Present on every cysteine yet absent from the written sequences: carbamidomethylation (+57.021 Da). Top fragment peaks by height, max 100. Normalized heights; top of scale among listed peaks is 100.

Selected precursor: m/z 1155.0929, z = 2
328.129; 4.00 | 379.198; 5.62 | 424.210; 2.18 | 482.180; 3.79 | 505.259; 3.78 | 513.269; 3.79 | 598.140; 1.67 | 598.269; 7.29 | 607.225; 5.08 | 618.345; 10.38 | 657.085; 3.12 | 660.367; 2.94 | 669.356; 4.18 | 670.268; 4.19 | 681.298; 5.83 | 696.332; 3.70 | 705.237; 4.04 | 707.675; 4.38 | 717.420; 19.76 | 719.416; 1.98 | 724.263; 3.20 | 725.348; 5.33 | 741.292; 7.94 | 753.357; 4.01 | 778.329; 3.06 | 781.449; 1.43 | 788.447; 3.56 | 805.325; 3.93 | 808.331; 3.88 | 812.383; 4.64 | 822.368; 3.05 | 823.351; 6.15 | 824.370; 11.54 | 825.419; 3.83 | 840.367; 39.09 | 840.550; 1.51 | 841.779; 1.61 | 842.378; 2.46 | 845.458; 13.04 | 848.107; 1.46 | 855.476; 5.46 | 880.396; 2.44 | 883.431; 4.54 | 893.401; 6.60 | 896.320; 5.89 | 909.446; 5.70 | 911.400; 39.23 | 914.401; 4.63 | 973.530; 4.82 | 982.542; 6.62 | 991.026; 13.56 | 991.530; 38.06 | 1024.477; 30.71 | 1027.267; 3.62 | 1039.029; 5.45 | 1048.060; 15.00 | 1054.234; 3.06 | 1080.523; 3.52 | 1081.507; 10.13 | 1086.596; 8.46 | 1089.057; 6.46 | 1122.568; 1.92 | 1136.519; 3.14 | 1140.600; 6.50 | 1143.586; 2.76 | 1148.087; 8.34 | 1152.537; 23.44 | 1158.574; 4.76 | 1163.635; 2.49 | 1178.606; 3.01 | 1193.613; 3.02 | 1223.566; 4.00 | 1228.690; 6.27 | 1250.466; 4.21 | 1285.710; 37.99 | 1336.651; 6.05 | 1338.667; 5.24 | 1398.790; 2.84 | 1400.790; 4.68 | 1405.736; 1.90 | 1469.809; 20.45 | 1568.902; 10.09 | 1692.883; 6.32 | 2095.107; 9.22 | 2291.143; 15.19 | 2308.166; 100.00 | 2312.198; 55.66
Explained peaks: y5 (505.259) | y6 (618.345) | b6 (670.268) | y7 (717.420) | b7-NH3 (724.263) | b7 (741.292) | y8 (788.447) | b8-H2O (822.368) | b8-NH3 (823.351) | b8 (840.367) | y9 (845.458) | b9-H2O (893.401) | b9 (911.400) | y10 (973.530) | y21++ (991.026) | b10 (1024.477) | y22-H2O++ (1039.029) | y22++ (1048.060) | b11 (1081.507) | y11 (1086.596) | y23-NH3++ (1089.057) | y12-NH3 (1140.600) | b12 (1152.537) | b13 (1223.566) | y13 (1228.690) | y14 (1285.710) | b14 (1336.651) | y15 (1398.790) | y16 (1469.809) | y17 (1568.902) | y22 (2095.107)
ID: DVNPDEAVAIGAAIQGAVLSGDVK
Match confidence: 99%
Competing matches: nothing close
PTMs: none; Elemental formula: C99H165N27O36; Calculated mass: 2308.1911 Da; Intensity explained: 48%; Backbone bonds with an ion: 16 of 23; Residues the ladder does not order: D1-V2, P4-E6, S20-K24

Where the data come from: The proteins had been digested by trypsin. MS/MS acquired on timsTOF Pro.